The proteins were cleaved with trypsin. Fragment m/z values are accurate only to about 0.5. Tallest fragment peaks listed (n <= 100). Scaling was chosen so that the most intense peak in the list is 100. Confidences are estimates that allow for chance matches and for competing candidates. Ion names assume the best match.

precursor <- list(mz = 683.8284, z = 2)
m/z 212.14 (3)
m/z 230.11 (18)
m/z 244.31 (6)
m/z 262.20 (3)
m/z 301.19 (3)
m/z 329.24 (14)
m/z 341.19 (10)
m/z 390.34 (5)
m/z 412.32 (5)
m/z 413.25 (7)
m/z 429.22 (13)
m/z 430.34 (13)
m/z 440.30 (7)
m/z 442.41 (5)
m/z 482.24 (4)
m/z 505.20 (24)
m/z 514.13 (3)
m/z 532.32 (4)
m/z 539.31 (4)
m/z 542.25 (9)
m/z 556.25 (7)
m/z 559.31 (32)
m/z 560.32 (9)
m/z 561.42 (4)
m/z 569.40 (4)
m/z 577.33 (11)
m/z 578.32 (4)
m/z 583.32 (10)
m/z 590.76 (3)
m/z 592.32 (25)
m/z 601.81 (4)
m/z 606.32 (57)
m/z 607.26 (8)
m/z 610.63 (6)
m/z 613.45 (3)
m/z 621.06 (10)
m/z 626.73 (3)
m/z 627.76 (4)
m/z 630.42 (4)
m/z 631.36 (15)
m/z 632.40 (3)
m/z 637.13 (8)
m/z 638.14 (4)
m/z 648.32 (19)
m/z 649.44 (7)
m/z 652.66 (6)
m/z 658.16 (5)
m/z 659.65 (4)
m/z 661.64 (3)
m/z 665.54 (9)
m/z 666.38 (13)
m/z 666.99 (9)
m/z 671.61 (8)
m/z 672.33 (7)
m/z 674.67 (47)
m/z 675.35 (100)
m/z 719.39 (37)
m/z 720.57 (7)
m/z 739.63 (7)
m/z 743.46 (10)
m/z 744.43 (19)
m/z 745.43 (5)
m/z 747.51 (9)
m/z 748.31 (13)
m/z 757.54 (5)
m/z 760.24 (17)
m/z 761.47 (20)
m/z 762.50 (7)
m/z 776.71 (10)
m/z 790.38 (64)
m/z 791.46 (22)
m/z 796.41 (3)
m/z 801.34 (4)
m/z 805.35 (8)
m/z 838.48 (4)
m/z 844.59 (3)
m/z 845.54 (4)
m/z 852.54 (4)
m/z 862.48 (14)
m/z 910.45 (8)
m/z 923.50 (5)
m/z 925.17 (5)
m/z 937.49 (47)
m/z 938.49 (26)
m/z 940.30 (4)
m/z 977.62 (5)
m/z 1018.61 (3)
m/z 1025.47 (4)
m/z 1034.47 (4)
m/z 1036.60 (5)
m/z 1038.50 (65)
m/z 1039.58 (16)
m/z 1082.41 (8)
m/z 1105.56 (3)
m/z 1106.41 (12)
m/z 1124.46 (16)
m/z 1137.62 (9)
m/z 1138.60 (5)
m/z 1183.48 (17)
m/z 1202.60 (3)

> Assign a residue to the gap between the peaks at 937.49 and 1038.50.
The step is 101.01; threonine (T) has residue mass 101.05 and matches it.

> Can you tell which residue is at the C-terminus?
Lysine, symbol K.

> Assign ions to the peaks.
262.20 (y2) | 390.34 (y4) | 505.20 (y5) | 606.32 (y6) | 719.39 (y7) | 790.38 (y8) | 937.49 (y9) | 1038.50 (y10) | 1137.62 (y11) | 230.11 (b2) | 329.24 (b3) | 430.34 (b4) | 577.33 (b5) | 648.32 (b6) | 761.47 (b7) | 862.48 (b8) | 977.62 (b9) | 1034.47 (b10) | 1105.56 (b11) | 212.14 (b2-H2O) | 413.25 (b4-NH3) | 559.31 (b5-H2O) | 631.36 (b6-NH3) | 743.46 (b7-H2O) | 744.43 (b7-NH3) | 1202.60 (b12-H2O) | 301.19 (a3) | 674.67 (precursor-H2O^2) | 578.32 (b5+i) | 607.26 (y6+i) | 632.40 (b6-NH3+i) | 649.44 (b6+i) | 720.57 (y7+i) | 745.43 (b7-NH3+i) | 762.50 (b7+i) | 791.46 (y8+i) | 938.49 (y9+i) | 1039.58 (y10+i) | 1138.60 (y11+i)

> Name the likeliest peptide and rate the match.
DNVTFAITDGADK
Match probability: 0.99
Could also be: none

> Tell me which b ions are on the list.
b2, b3, b4, b5, b6, b7, b8, b9, b10 and b11.

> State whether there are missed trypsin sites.
None present.